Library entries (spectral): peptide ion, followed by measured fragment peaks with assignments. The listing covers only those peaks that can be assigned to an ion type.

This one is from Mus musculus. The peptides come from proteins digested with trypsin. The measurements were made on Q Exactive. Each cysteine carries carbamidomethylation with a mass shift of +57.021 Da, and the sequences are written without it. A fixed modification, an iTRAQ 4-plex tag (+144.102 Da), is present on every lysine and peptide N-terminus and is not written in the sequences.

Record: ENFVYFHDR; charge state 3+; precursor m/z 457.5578
[120.081]=100 = F immonium
[136.076]=98 = Y immonium
[175.119]=97 = y1
[535.263]=86 = b3
[507.268]=72 = a3
[388.195]=70 = b2
[110.071]=69 = H immonium
[145.108]=55 = intact tag
[574.273]=43 = y4
[427.204]=37 = y3
[737.336]=37 = y5
[285.134]=22 = internal-FH
[290.145]=21 = y2
[274.152]=21 = b1
[634.332]=19 = b4
[214.106]=18 = y3++
[158.092]=18 = y1-NH3
[410.178]=16 = y3-NH3
[253.093]=16 = internal-HD
[360.199]=15 = a2
[606.337]=14 = a4
[246.157]=12 = a1
[371.169]=8 = b2-NH3
Probability: 99%

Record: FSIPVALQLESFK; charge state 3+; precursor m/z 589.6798
[492.294]=100 = b3
[291.215]=83 = y1
[759.453]=57 = b6
[525.316]=54 = y3
[688.416]=45 = b5
[654.359]=43 = y4
[120.081]=39 = F immonium
[767.443]=31 = y5
[438.283]=27 = y2
[474.284]=21 = b3-H2O
[379.210]=20 = b2
[145.109]=19 = intact tag
[464.299]=18 = a3
[636.348]=16 = y4-H2O
[242.150]=14 = internal-LQ
[878.474]=13 = y6-NH3
[292.178]=10 = b1
[197.129]=10 = internal-PV
[101.071]=9 = Q immonium
[157.134]=9 = internal-AL-CO
[872.538]=7 = b7
[439.249]=7 = y6-H2O++
[185.128]=6 = internal-AL
[895.502]=5 = y6
[268.166]=5 = internal-PVA
[361.199]=5 = b2-H2O
[169.134]=5 = internal-PV-CO
[214.155]=4 = internal-LQ-CO
Probability: 99%

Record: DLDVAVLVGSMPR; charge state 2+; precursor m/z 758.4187
[488.247]=100 = b3
[929.524]=44 = y9
[260.136]=36 = b1
[658.354]=33 = b5
[1028.592]=33 = y10
[587.316]=27 = b4
[255.145]=25 = y2-NH3
[858.487]=24 = y8
[1143.619]=17 = y11
[646.334]=15 = y6
[547.266]=15 = y5
[1256.703]=14 = y12
[272.172]=12 = y2
[373.220]=11 = b2
[145.108]=10 = intact tag
[175.119]=6 = y1
[559.322]=5 = a4
[345.225]=5 = a2
[870.507]=5 = b7
[386.185]=4 = y3-NH3
[470.239]=3 = b3-H2O
[385.208]=3 = internal-DVAV
[284.197]=3 = internal-AVL
[403.212]=3 = y3
[383.265]=3 = internal-VAVL
[490.244]=3 = y4
[270.181]=3 = internal-VAV
[286.140]=3 = internal-DVA
[158.092]=2 = y1-NH3
[213.160]=2 = internal-VL
[171.113]=2 = internal-VA
[640.347]=2 = b5-H2O
[357.212]=2 = internal-LVGS
[185.165]=2 = internal-VL-CO
[399.223]=2 = internal-LDVA
Probability: 99%

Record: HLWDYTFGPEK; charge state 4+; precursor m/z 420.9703
[120.081]=100 = F immonium
[291.215]=90 = y1
[696.359]=42 = b4
[136.076]=41 = Y immonium
[402.247]=38 = y2-H2O
[145.108]=33 = intact tag
[159.092]=24 = W immonium
[110.071]=17 = H immonium
[348.683]=16 = b4++
[259.159]=15 = y3++
[395.252]=14 = b2
[282.168]=12 = b1
[517.310]=10 = y3
[127.087]=8 = internal-GP-CO
[574.330]=7 = y4
[859.424]=7 = b5
[581.331]=5 = b3
[942.460]=5 = b6-H2O
[102.055]=5 = E immonium
[155.081]=4 = internal-GP
[250.152]=4 = y3-H2O++
Probability: 99%